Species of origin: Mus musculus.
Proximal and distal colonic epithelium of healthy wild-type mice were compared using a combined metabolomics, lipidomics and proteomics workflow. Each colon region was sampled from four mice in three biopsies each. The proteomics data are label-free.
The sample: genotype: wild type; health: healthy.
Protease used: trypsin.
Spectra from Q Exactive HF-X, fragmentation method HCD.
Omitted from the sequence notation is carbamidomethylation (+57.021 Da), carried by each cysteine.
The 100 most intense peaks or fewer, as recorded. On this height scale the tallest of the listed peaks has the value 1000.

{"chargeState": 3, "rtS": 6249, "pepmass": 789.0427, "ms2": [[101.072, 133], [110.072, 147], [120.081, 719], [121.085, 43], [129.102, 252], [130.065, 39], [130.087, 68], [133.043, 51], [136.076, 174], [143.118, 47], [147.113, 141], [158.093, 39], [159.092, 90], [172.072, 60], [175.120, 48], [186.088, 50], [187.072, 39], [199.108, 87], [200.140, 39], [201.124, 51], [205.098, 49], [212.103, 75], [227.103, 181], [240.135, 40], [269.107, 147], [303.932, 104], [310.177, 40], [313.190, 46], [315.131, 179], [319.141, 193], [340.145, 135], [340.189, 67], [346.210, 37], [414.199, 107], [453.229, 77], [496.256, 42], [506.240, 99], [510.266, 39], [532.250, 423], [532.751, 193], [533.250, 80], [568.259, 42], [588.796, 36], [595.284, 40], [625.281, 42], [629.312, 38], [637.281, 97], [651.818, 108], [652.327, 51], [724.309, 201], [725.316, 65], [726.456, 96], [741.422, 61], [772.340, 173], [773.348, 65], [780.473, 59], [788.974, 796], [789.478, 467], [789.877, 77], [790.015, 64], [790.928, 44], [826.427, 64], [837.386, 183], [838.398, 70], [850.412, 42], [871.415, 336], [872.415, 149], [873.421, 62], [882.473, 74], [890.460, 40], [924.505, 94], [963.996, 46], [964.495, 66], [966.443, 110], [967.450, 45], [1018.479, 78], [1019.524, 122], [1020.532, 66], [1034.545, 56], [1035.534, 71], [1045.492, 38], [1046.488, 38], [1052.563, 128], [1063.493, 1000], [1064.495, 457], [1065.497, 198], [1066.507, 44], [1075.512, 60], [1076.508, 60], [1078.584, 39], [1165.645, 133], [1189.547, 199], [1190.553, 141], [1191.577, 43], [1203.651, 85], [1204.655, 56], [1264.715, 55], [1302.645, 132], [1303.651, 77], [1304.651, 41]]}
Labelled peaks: 147.113 -> y1 +K, 346.210 -> y3 +AQ, 506.240 -> y4 +C, 637.281 -> y5 +M, 319.141 -> y5^2, 724.309 -> y6 +S, 837.386 -> y7 +L, 966.443 -> y8 +E, 1063.493 -> y9 +P, 532.250 -> y9^2, 588.796 -> y10^2 +L, 269.107 -> b2 +MH, 340.145 -> b3 +A, 453.229 -> b4 +I, 568.259 -> b5 +N(deam), 625.281 -> b6 +G, 772.340 -> b7 +F, 871.415 -> b8 +V, 1018.479 -> b9 +F, 1075.512 -> b10 +G, 1189.547 -> b11 +N, 595.284 -> b11^2, 1302.645 -> b12 +L, 651.818 -> b12^2, 129.102 -> y1-H2O, 130.087 -> y1-NH3, 1045.492 -> y9-H2O, 172.072 -> int GN, 199.108 -> int PE-CO, 201.124 -> int LS, 205.098 -> int GF, 227.103 -> int PE, 340.189 -> int LPE, 101.072 -> imm Q, 110.072 -> imm H, 120.081 -> imm F, 133.043 -> imm C(cam), 121.085 -> imm F iso1, 532.751 -> y9^2 iso1, 533.250 -> y9^2 iso2, 725.316 -> y6 iso1, 773.348 -> b7 iso1, 872.415 -> b8 iso1, 873.421 -> b8 iso2, 967.450 -> y8 iso1, 1046.488 -> y9-H2O iso1, 1064.495 -> y9 iso1, 1065.497 -> y9 iso2, 1066.507 -> y9 iso3, 1076.508 -> b10 iso1, 1190.553 -> b11 iso1, 1303.651 -> b12 iso1, 1304.651 -> b12 iso2
Rank 1: MHAIN(deam)GFVFGNLPELSMCAQK [0.99]
Molecular formula: C104H161N27O30S3
Mass error: -0.1 ppm
Backbone bonds with an ion: 18 of 20
Source protein: Hephaestin (Heph, Q9Z0Z4)
Precursor neutral mass: 2364.106 Da